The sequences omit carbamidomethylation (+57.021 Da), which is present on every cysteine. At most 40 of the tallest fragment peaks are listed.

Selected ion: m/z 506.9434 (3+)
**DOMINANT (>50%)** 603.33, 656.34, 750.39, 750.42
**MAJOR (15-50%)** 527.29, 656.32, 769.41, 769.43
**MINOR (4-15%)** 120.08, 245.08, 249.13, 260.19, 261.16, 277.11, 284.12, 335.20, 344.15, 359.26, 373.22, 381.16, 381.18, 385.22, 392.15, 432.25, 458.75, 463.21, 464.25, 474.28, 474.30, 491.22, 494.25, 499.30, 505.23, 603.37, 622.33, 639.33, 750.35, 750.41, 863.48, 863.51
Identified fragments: 245.08 = internal ED, 260.19 = y2, 261.16 = internal LF, 359.26 = y3, 373.22 = b3, 392.15 = internal FED, 432.25 = y7^2, 458.75 = b8^2, 464.25 = y12^3, 474.30 = y4, 505.23 = internal LFED, 527.29 = b5, 603.33 = y5, 622.33 = y11^2, 656.34 = b6, 750.41 = y6, 769.43 = b7, 863.48 = y7
Sequence: KFPPGELFEDVIK [99%]
Elemental formula: C73H111N15O20 | Calculated monoisotopic mass: 1517.8130 Da | Intensity explained: 47%

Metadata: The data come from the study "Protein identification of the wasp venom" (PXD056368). The sample: organism: Vespa mandarinia; material: venom sac (female wasp); extract: acetone-precipitated protein, SDS-PAGE in-gel tryptic digest. Proteins were proteolysed with trypsin. Instrument = TripleTOF 5600+.